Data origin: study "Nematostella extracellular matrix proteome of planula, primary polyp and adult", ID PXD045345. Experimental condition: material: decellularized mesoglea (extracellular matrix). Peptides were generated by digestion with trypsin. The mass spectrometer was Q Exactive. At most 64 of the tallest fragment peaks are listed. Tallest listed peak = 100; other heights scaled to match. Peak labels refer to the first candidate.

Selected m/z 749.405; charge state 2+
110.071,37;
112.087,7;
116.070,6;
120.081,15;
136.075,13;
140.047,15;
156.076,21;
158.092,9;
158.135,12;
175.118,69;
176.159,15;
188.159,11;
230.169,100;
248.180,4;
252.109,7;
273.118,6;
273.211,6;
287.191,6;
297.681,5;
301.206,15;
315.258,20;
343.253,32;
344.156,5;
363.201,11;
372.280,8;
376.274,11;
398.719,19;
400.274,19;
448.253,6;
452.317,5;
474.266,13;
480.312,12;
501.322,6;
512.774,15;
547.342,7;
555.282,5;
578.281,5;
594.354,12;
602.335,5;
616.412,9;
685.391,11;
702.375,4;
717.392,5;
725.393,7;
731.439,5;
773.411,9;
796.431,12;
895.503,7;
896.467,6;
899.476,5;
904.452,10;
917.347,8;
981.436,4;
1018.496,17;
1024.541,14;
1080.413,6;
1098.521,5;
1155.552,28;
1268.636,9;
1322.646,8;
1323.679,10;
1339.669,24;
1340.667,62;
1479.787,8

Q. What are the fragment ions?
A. 110.071 -> imm(H) | 112.087 -> imm(R-NH3) | 158.092 -> y1-NH3 | 175.118 -> y1 | 230.169 -> cleaved tag | 252.109 -> HN internal | 273.118 -> y2-NH3 | 315.258 -> a1 | 343.253 -> b1 | 344.156 -> y3-NH3 | 398.719 -> b5^2 | 448.253 -> b6^2 | 452.317 -> a2 | 474.266 -> y4 | 480.312 -> b2 | 512.774 -> b7^2 | 578.281 -> y10^2 | 594.354 -> b3 | 702.375 -> y6 | 725.393 -> b4 | 773.411 -> y7 | 796.431 -> b5 | 895.503 -> b6 | 904.452 -> y8 | 1018.496 -> y9 | 1024.541 -> b7 | 1155.552 -> y10 | 1323.679 -> b10

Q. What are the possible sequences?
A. {"(tmt)-LHNMAVEIADR": "confident, 99%"}

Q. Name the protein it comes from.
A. Nuclear pore protein (NEMVEDRAFT_v1g242660, A7S3U8), residues 658 to 668.